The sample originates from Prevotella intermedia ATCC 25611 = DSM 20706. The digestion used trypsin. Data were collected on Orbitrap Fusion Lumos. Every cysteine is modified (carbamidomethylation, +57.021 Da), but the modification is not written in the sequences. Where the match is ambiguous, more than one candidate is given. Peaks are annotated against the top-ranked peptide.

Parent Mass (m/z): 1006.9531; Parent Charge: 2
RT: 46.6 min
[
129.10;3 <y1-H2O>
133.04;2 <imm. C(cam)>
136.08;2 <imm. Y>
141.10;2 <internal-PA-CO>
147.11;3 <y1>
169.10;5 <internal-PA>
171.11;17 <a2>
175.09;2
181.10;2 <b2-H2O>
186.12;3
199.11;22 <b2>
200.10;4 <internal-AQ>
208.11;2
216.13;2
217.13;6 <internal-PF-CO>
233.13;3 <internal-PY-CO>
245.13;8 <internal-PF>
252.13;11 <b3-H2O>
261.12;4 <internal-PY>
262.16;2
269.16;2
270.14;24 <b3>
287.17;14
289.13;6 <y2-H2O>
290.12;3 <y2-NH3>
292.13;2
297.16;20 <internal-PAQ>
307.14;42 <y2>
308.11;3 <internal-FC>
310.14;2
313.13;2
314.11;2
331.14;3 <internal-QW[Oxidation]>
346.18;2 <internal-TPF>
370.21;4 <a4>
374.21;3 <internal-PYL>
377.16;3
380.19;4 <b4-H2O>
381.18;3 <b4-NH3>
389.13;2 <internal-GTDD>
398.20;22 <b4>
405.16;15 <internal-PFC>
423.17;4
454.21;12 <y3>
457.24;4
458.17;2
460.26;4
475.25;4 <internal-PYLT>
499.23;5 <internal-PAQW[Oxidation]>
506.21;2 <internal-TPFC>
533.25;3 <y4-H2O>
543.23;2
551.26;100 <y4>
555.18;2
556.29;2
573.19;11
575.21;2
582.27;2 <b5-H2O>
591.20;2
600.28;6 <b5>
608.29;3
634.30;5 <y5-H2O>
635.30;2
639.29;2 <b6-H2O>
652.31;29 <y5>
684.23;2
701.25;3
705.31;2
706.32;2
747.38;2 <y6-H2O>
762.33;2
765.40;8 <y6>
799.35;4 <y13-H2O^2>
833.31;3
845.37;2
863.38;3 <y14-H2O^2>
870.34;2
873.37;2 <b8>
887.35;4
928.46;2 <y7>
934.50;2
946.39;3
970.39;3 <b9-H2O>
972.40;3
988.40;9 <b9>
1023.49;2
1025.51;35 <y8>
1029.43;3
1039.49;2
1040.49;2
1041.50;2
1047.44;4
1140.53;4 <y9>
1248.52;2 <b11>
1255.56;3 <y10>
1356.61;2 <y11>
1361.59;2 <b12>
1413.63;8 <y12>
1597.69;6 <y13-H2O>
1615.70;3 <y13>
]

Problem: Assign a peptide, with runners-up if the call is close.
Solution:
  TPAQW[Oxidation]GTDDPYLTPFCK, highly likely

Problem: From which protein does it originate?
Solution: Hemin-binding protein (CTM58_03705, A0A2M8TTK8), residues 498 to 514 (shared; other genes: 13).

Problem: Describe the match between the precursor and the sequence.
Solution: m/z calculated: 1006.9566. Resulting error: -3.4 ppm.